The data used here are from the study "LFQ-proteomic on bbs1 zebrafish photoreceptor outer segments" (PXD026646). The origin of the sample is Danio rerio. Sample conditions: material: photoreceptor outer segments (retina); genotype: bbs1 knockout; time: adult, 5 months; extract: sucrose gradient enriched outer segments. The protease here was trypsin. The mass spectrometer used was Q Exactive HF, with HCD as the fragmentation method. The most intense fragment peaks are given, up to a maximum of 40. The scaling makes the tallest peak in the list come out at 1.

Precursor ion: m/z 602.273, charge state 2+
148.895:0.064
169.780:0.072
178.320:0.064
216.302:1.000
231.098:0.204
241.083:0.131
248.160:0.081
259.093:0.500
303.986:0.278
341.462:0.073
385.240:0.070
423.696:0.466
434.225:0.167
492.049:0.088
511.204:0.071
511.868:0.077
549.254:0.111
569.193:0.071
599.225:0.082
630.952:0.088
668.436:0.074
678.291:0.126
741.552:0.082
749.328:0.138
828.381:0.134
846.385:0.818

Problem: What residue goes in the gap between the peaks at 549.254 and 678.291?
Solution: The interval measures 129.037 and matches glutamate (E), residue mass 129.043.

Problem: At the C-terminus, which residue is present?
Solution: Lysine [K].

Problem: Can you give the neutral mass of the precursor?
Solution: In daltons, 1202.531, from (m/z − 1.00728) × 2.

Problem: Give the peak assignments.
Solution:
| m/z | ion |
|---|---|
| 248.160 | y2 +TK |
| 434.225 | y4 +GE |
| 549.254 | y5 +N(deam) |
| 678.291 | y6 +E |
| 749.328 | y7 +A |
| 846.385 | y8 +P |
| 423.696 | y8++ |
| 259.093 | b2 +EE |
| 828.381 | y8-H2O |
| 241.083 | b2-H2O |
| 231.098 | a2 |

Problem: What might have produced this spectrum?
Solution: EEVPAEN(deam)GETK
Assignment confidence: 0.99

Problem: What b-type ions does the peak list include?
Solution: b2.

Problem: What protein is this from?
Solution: Non-histone chromosomal protein HMG-like (hmgn1b, A0A0R4IBX9), residues 59 to 69.

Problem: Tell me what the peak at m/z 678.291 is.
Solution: The ion at m/z 678.291 is y6, corresponding to the last 6 residues (ENGETK), charge 1+.

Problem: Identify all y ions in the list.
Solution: y2, y4, y5, y6, y7 and y8.